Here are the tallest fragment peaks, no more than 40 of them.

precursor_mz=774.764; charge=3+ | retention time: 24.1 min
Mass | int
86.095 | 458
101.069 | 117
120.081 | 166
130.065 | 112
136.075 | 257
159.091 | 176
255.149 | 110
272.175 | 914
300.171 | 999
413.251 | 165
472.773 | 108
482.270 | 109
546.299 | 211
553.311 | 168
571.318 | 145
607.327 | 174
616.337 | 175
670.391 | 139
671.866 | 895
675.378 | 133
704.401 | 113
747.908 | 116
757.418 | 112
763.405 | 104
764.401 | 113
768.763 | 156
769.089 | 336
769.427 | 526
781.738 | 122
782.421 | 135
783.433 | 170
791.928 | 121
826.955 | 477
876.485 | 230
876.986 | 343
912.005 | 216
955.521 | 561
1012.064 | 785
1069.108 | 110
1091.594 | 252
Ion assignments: imm L/I = 86.095, imm F = 120.081, imm W = 159.091, a2 = 272.175, b2 = 300.171, b3 = 413.251, b4-H2O = 482.270, b5-H2O = 553.311, b5 = 571.318, b6 = 670.391, y12++ = 704.401, y13++ = 747.908, b7 = 757.418, precursor-H2O+++ = 768.763, precursor-NH3+++ = 769.089, precursor-NH3+++ isotope = 769.427, y14++ = 783.433, y15++ = 826.955, y16++ = 876.485, y16++ isotope = 876.986, y17++ = 912.005, y18++ = 955.521, y19++ = 1012.064
ID: WLLSAVSASGTTETLKFLKNR
Assignment confidence: 90%
Modified residues: none; Formula: C105H172N28O31; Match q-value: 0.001; Residues the ladder does not order: W1-L2, G10-R21

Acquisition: Cleaved with trypsin. These are CID spectra.